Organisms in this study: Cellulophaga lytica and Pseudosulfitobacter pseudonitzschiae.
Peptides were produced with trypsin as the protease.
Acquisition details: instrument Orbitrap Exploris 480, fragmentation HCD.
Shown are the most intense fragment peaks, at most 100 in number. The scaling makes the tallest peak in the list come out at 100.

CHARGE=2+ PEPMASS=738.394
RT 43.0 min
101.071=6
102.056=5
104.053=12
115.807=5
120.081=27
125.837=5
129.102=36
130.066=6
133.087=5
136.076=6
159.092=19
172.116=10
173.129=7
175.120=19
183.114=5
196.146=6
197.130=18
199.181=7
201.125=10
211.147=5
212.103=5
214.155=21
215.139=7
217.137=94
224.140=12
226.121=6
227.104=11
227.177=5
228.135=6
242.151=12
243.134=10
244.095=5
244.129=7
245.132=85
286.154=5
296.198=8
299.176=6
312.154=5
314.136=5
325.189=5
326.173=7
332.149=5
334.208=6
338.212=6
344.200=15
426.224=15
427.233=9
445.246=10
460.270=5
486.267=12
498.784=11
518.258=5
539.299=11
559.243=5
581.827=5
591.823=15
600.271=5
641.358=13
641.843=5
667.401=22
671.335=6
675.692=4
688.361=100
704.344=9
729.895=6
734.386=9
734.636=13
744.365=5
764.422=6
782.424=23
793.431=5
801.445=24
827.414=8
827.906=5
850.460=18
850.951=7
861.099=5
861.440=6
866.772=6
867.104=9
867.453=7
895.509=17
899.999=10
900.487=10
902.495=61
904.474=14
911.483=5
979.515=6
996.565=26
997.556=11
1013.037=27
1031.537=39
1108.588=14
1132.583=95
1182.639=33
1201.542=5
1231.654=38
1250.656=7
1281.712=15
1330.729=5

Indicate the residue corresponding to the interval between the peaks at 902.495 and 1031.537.
Spacing 129.042 -> glutamate (E), residue mass 129.043.

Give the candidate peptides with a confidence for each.
MLVTETLPMWVR
Reliability: very high, 99%

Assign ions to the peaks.
y5 (688.361), y9 (1132.583), a2 (217.137), b2 (245.132), y7 (902.495), y8 (1031.537), y10 (1231.654), y6 (801.445), immonium W (159.092), y1 (175.120), int TL-H2O (197.130), b3 (344.200), immonium M (104.053), int VT (201.125), b4 (445.246), b4-H2O (427.233), int VT-CO (173.129), int TL (215.139), y5-NH3 (671.335), immonium E (102.056), int WV (286.154), y3 (460.270), int VT-H2O (183.114)

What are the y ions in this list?
y1, y3, y5, y6, y7, y8, y9 and y10.

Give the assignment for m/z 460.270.
The peak at m/z 460.270 belongs to y3, i.e. the last 3 residues (WVR), charge 1+.

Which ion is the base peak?
The peak at m/z 688.361 comes from y5, that is, the last 5 residues (PMWVR), charge 1+.

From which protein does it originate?
Alpha-2-macroglobulin domain protein (Celly_2121, F0REG7, Cellulophaga lytica), residues 1406 to 1417.